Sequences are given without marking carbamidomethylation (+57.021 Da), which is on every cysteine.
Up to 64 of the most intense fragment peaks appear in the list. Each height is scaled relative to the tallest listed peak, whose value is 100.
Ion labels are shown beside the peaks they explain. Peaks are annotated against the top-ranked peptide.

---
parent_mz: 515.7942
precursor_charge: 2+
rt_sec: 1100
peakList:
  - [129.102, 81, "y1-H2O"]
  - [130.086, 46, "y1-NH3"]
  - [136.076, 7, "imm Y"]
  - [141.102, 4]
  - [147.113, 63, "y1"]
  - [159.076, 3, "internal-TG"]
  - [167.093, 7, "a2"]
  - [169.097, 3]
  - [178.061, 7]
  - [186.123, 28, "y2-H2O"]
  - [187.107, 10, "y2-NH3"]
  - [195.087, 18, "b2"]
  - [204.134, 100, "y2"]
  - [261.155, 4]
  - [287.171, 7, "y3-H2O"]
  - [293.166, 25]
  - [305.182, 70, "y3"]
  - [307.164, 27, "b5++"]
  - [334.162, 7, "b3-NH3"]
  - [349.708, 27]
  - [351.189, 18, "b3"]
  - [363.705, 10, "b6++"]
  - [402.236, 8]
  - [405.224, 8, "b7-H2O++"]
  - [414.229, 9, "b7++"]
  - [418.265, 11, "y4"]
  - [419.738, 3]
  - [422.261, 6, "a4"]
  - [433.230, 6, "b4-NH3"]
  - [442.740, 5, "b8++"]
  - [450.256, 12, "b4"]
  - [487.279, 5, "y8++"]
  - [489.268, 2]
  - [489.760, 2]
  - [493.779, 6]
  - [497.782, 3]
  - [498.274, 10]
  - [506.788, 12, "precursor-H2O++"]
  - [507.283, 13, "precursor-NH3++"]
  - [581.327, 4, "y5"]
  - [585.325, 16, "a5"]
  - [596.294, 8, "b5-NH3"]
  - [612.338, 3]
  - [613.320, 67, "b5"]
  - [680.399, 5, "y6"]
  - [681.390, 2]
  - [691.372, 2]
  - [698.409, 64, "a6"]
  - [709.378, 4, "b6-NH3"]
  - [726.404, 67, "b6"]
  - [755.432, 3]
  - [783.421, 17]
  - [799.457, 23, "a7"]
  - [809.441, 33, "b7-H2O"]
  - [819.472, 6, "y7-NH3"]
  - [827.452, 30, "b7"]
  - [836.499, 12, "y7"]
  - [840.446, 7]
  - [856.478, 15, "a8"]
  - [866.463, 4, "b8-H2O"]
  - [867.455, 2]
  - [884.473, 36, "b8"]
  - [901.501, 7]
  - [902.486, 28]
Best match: GHRVYITGK
Confidence: confident
Molecular formula: C46H75N15O12 | Monoisotopic mass: 1029.5720 Da | Explained intensity: 85% | Bonds covered: 8 of 8 | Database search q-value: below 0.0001 | Protein: Single-stranded DNA-binding protein, mitochondrial (LOC113508427, A0A7E5X262) | Protein's organism: Trichoplusia ni | Stretches of unproven order: none

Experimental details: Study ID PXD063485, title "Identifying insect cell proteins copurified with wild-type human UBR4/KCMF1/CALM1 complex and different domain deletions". Biological source: Trichoplusia ni. Conditions of this sample: strain: High Five cells; material: purified recombinant human UBR4/KCMF1/CALM1 complex with copurified insect proteins; extract: HisTrap affinity and size-exclusion purification. Proteins were subjected to digestion with trypsin. The measurements used Orbitrap Exploris 480 as the mass spectrometer and HCD for fragmentation.